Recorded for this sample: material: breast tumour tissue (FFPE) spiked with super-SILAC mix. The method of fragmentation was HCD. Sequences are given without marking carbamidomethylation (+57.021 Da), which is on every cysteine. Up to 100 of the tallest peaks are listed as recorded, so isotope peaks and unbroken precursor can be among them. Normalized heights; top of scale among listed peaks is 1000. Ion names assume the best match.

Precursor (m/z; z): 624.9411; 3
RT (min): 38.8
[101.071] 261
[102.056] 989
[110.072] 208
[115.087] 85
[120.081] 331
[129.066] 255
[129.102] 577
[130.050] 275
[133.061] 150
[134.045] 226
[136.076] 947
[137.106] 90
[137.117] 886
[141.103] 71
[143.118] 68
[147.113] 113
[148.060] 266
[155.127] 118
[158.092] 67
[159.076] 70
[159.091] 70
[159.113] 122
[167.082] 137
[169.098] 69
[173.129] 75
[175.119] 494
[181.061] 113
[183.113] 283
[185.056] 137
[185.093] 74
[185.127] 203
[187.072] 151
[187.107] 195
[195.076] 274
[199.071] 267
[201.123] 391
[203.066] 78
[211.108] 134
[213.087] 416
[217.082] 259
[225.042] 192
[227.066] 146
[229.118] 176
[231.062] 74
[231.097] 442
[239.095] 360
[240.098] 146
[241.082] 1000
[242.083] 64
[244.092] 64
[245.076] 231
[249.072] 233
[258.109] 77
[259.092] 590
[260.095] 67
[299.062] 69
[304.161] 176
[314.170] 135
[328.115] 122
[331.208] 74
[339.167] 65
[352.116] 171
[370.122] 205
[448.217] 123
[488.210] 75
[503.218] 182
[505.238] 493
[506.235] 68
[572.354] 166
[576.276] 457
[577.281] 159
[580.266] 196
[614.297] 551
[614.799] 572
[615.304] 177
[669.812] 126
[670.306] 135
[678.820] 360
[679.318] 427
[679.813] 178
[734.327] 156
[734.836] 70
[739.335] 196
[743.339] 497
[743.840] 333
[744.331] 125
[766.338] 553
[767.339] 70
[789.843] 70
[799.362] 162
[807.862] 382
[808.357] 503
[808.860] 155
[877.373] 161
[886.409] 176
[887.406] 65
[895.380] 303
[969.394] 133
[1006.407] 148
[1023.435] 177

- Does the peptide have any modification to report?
  No, none.

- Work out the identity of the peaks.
  175.119 = y1 | 304.161 = y2 | 448.217 = y4 | 505.238 = y5 | 576.276 = y6 | 739.335 = y7 | 886.409 = y8 | 614.297 = y11++ | 678.820 = y12++ | 743.339 = y13++ | 807.862 = y14++ | 259.092 = b2 | 158.092 = y1-NH3 | 488.210 = y5-NH3 | 669.812 = y12-H2O++ | 670.306 = y12-NH3++ | 734.327 = y13-H2O++ | 241.082 = b2-H2O | 370.122 = b3-H2O | 969.394 = b8-H2O | 102.056 = a1 | 231.097 = a2 | 129.066 = int(AG) | 159.076 = int(EG-CO) | 187.072 = int(EG) | 199.071 = int(SE-H2O) | 217.082 = int(SE) | 101.071 = immonium Q | 120.081 = immonium F | 136.076 = immonium Y | 242.083 = b2-H2O 13C | 260.095 = b2 13C | 577.281 = y6 13C | 614.799 = y11++ 13C | 615.304 = y11++ 13C2 | 679.318 = y12++ 13C | 743.840 = y13++ 13C | 808.357 = y14++ 13C | 808.860 = y14++ 13C2 | 887.406 = y8 13C

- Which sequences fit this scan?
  {"EEEEEGQRFYAGGSER": 0.99}

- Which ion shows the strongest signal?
  m/z 241.082 is due to b2-H2O, that is, the first 2 residues (EE), charge 1+ after loss of water.

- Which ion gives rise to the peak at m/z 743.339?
  The signal at m/z 743.339 is annotated y13++: the last 13 residues (EEGQRFYAGGSER), charge 2+.

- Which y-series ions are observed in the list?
  y1, y2, y4, y5, y6, y7, y8, y11, y12, y13 and y14.

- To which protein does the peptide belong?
  NSFL1 cofactor p47 (NSFL1C, Q9UNZ2), residues 86 to 101.